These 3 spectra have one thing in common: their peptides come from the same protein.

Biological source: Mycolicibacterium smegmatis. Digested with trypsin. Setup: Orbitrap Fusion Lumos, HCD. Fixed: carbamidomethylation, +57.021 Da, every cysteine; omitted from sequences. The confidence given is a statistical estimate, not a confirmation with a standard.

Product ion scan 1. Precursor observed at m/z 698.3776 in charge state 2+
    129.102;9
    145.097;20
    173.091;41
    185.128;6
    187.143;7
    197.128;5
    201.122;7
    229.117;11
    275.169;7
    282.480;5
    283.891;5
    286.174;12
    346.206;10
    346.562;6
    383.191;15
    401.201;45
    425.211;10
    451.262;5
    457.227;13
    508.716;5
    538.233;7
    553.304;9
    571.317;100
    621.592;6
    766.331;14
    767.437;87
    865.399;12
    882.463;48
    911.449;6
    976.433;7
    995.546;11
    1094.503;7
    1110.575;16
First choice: TALDIDPVPGAAQK
Probability: 99%
Fragment matches: 571.317: y6 | 767.437: y8 | 882.463: y9 | 401.201: b4 | 173.091: b2 | 145.097: a2 | 1110.575: y11 | 383.191: b4-H2O | 457.227: internal LDID | 286.174: b3 | 995.546: y10 | 229.117: internal LD | 346.206: y3 | 425.211: internal PGAAQ | 129.102: y1-H2O | 275.169: y2 | 201.122: internal LD-CO | 185.128: internal AL | 197.128: internal PV

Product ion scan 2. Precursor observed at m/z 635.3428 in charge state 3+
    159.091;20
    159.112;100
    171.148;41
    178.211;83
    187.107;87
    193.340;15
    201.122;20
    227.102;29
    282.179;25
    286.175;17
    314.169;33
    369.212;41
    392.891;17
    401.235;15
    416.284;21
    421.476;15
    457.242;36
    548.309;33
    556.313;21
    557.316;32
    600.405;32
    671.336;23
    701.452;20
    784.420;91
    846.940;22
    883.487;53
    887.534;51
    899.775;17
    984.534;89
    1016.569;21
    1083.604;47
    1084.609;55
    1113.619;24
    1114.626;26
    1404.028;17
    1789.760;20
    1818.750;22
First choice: VVDVYSQPEWTALVVAK
Probability: 99%
Fragment matches: 159.112: y3++ | 887.534: y8 | 171.148: a2 | 314.169: b3 | 548.309: y10-H2O++ | 557.316: y10++ | 600.405: y6 | 1114.626: y10 isotope | 1113.619: y10 | 416.284: y4 | 1016.569: y9 | 159.091: imm. W | 701.452: y7 | 201.122: y2-NH3 | 286.175: a3

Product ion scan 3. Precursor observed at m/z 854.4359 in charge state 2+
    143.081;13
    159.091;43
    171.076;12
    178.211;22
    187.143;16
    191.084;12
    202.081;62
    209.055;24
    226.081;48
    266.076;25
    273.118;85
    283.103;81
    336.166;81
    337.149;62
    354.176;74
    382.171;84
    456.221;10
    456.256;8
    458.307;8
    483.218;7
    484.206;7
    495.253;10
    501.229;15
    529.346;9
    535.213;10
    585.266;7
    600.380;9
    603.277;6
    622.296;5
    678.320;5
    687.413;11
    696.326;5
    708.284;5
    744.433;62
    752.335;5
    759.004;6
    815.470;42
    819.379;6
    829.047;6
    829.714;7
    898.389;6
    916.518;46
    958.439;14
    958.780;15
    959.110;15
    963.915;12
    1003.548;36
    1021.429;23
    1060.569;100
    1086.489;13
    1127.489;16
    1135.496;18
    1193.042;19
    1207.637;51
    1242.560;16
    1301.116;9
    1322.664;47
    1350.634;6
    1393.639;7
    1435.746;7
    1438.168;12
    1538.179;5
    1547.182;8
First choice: SNALDFGSTAGSAALVAR
Probability: 99%
Fragment matches: 1060.569: y12 | 273.118: b3 | 202.081: b2 | 744.433: y8 | 1207.637: y13 | 1322.664: y14 | 916.518: y10 | 815.470: y9 | 1003.548: y11 | 501.229: b5 | 687.413: y7 | 529.346: y5 | 600.380: y6 | 458.307: y4 | 484.206: b5-NH3 | 483.218: b5-H2O | 1435.746: y15

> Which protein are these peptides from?
Putative aliphatic sulfonates-binding protein (MSMEI_0535, I7G200).

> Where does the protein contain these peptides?
SNALDFGSTAGSAALVAR (78-95), VVDVYSQPEWTALVVAK (103-119), TALDIDPVPGAAQK (270-283).

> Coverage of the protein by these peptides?
49 of 322 residues (15%).